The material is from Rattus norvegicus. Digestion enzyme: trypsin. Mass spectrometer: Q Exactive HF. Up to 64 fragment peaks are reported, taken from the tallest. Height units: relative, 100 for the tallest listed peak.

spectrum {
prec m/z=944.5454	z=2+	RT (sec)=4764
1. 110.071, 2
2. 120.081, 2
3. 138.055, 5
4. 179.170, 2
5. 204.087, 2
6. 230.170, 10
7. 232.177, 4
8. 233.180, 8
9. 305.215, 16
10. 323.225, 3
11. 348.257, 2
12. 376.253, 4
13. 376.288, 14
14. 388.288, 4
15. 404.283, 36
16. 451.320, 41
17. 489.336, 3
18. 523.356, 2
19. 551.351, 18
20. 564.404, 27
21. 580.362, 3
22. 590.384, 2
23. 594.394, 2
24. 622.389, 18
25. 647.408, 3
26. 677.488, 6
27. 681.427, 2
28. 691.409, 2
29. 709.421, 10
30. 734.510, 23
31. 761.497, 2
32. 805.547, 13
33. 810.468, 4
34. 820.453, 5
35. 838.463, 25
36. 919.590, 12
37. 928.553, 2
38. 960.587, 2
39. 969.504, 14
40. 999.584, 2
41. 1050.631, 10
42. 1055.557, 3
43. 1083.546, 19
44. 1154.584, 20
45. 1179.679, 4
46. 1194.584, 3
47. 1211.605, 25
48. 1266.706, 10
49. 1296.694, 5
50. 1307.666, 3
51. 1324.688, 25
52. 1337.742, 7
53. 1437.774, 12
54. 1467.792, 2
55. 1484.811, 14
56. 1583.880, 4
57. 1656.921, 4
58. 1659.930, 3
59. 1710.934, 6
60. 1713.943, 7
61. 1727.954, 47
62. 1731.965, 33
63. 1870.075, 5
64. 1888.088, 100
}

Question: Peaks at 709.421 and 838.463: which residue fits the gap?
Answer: The separation is 129.042, consistent with glutamate (E) at residue mass 129.043.

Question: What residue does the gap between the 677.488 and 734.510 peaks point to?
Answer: Here the gap is 57.022, a match for glycine (G) with its residue mass of 57.021.

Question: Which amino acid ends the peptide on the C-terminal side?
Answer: Residue: lysine (K).

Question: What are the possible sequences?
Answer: (tmtpro)-VFASEMNAGIIK(tmtpro)
Reliability: near certain, 99%

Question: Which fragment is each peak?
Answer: 451.32 [y1]; 564.40 [y2]; 677.49 [y3]; 734.51 [y4]; 805.55 [y5]; 919.59 [y6]; 1050.63 [y7]; 1179.68 [y8]; 1266.71 [y9]; 1337.74 [y10]; 1484.81 [y11]; 404.28 [b1]; 551.35 [b2]; 622.39 [b3]; 709.42 [b4]; 838.46 [b5]; 969.50 [b6]; 1083.55 [b7]; 1154.58 [b8]; 1211.61 [b9]; 1324.69 [b10]; 1437.77 [b11]; 1467.79 [y11-NH3]; 691.41 [b4-H2O]; 820.45 [b5-H2O]; 1194.58 [b9-NH3]; 1307.67 [b10-NH3]; 376.29 [a1]; 523.36 [a2]; 594.39 [a3]; 681.43 [a4]; 810.47 [a5]; 1055.56 [a7]; 1296.69 [a10]; 1888.09 [prec]; 120.08 [imm F]; 305.22 [intact tag]

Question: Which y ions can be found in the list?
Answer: y1, y2, y3, y4, y5, y6, y7, y8, y9, y10 and y11.

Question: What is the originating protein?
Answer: Leucine--tRNA ligase, cytoplasmic (Lars1, Q5PPJ6), residues 798 to 809.

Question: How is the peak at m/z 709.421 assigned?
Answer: The ion b4 gives the peak at m/z 709.421; it corresponds to the first 4 residues (VFAS), charge 1+.

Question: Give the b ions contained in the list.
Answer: b1, b2, b3, b4, b5, b6, b7, b8, b9, b10 and b11.